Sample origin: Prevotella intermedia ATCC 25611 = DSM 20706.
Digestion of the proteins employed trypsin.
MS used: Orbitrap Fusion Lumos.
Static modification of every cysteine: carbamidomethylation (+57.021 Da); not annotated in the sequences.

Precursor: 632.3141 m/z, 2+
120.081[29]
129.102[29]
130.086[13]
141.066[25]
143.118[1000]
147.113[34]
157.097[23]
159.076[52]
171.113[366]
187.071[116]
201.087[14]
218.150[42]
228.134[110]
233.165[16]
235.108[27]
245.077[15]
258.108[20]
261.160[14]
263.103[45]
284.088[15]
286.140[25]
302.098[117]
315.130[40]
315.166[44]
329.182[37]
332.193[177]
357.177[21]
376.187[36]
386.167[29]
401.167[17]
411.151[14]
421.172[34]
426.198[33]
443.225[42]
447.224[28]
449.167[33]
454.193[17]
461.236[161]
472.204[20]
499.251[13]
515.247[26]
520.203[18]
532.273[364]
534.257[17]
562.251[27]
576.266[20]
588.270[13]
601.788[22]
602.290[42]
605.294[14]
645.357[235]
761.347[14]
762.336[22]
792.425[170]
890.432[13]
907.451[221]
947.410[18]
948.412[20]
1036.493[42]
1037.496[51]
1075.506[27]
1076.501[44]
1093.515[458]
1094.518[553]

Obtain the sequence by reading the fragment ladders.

The neutral mass is 1262.614 Da for the 2+ precursor at m/z 632.3141.

y ions in order from the C-terminus, measured from water plus a proton (19.018):
y1 147.113: +128.095 = K
y2 218.150: +71.037 = A
y3 332.193: +114.043 = N
y4 461.236: +129.043 = E
y5 532.273: +71.037 = A
y6 645.357: +113.084 = L/I
y7 792.425: +147.068 = F
y8 907.451: +115.026 = D
y9 1036.493: +129.042 = E
y10 1093.515: +57.022 = G
What is left from the last y ion to MH+: 170.11 = a gap that could be A + V, or G + L/I

b series read N-terminus first; origin at a proton (1.007):
b2 171.113: +170.106 = a gap that could be A + V, or G + L/I
b3 228.134: +57.021 = G
b4 357.177: +129.043 = E
b5 472.204: +115.027 = D

The steps fix [170.106 Da]GEDFLAENAK, where a mass stands for residues that they leave open. L stands for leucine or isoleucine, which have the same mass.

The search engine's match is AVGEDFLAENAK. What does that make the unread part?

170.106 Da is AV, whose residues add up to 170.106.
Total: 1262.614 Da calculated, 1262.614 Da from the precursor.

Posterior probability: 0.99
Assignments: {"147.113": "y1 +K", "218.150": "y2 +A", "332.193": "y3 +N", "461.236": "y4 +E", "532.273": "y5 +A", "645.357": "y6 +L", "792.425": "y7 +F", "907.451": "y8 +D", "1036.493": "y9 +E", "1093.515": "y10 +G", "171.113": "b2 +AV", "228.134": "b3 +G", "357.177": "b4 +E", "472.204": "b5 +D", "129.102": "y1-H2O", "130.086": "y1-NH3", "315.166": "y3-NH3", "443.225": "y4-H2O", "515.247": "y5-NH3", "890.432": "y8-NH3", "1075.506": "y10-H2O", "454.193": "b5-H2O", "143.118": "a2", "329.182": "a4", "157.097": "int(VG)", "159.076": "int(GE-CO)", "187.071": "int(GE)", "201.087": "int(AE)", "233.165": "int(FL-CO)", "235.108": "int(DF-CO)", "245.077": "int(ED)", "261.160": "int(FL)", "263.103": "int(DF)", "284.088": "int(GED-H2O)", "286.140": "int(VGE)", "302.098": "int(GED)", "315.130": "int(AEN)", "376.187": "int(DFL)", "386.167": "int(AENA)", "401.167": "int(VGED)", "447.224": "int(DFLA)", "449.167": "int(GEDF)", "120.081": "imm(F)", "1037.496": "y9 iso1", "1094.518": "y10 iso1"}